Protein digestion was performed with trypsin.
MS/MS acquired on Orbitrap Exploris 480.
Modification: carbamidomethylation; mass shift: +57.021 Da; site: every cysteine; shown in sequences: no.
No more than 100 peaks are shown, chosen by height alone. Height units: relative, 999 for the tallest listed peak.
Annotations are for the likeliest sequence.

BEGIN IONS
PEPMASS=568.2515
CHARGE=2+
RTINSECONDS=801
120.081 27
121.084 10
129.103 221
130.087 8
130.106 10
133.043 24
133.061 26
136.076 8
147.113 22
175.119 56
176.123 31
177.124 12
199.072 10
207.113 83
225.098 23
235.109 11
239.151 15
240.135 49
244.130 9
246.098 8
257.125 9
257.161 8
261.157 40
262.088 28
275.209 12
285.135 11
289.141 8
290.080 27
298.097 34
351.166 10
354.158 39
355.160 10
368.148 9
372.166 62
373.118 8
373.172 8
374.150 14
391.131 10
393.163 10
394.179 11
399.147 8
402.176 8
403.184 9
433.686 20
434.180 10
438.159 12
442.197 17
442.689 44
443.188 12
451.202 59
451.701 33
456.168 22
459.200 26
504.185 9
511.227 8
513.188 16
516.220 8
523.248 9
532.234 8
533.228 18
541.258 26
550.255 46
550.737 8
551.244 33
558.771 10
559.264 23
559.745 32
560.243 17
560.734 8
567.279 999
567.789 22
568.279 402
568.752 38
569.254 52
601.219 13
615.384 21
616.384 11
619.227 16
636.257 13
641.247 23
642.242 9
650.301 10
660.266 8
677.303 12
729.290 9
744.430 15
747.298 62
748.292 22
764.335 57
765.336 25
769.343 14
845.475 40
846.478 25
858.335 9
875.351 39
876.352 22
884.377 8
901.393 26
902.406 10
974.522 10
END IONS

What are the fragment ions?
133.061 = y1, 261.157 = y2, 677.303 = y5, 764.335 = y6, 901.393 = y7, 451.202 = y7++, 235.109 = b2, 372.166 = b3, 459.200 = b4, 619.227 = b5, 747.298 = b6, 374.150 = b6++, 875.351 = b7, 244.130 = y2-NH3, 660.266 = y5-NH3, 884.377 = y7-NH3, 442.197 = y7-H2O++, 442.689 = y7-NH3++, 516.220 = y8-NH3++, 354.158 = b3-H2O, 601.219 = b5-H2O, 729.290 = b6-H2O, 858.335 = b7-NH3, 207.113 = a2, 559.745 = parent-NH3++, 504.185 = internal SCQQ, 513.188 = internal HSCQ, 120.081 = imm(F), 133.043 = imm(C(cam)), 355.160 = b3-H2O M+1, 373.172 = b3 M+1, 443.188 = y7-NH3++ M+1, 451.701 = y7++ M+1, 560.243 = parent-NH3++ M+1, 765.336 = y6 M+1, 876.352 = b7 M+1

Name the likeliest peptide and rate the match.
SFHSCQQKN [0.99]

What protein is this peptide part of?
Serotransferrin (C3TVB1), residues 683 to 691; number of other genes with the same peptide: 5.

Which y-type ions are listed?
y1, y2, y5, y6 and y7.